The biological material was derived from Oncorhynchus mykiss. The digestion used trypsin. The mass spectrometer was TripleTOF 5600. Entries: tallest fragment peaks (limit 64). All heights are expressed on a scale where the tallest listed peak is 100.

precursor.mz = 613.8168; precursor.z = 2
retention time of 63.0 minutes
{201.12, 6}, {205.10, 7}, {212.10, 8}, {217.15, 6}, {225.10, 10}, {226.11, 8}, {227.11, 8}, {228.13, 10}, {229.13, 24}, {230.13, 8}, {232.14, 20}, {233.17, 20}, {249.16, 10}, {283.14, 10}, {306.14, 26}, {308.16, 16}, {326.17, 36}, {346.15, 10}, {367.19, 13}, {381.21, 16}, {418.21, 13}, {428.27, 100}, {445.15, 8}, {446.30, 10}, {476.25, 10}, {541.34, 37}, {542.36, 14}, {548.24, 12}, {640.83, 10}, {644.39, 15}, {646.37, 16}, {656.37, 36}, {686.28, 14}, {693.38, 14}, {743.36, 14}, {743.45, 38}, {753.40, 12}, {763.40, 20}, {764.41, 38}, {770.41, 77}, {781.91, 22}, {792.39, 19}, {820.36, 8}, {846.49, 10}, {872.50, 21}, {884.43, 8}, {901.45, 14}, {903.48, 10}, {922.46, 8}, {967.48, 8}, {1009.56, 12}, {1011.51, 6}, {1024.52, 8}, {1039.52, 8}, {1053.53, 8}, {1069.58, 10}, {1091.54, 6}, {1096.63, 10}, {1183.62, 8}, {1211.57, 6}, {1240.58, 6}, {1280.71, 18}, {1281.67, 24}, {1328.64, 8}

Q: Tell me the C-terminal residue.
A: Arginine [R].

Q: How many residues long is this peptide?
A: The peptide is 11 residues long.

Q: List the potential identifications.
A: (-17.03)-QITMNDLPVGR (prob. 0.99)

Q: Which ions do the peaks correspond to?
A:
428.27 y4
770.41 y7
541.34 y5
326.17 b3
656.37 y6
232.14 y2
308.16 b3-H2O
901.45 y8
686.28 b6
884.43 y8-NH3

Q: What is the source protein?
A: thioredoxin-dependent peroxiredoxin (prdx4, A0A8C7UPW4), residues 204 to 214; the same sequence is also encoded elsewhere (other genes: 9).

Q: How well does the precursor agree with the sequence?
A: Calculated m/z: 613.8135; error: +5.3 ppm.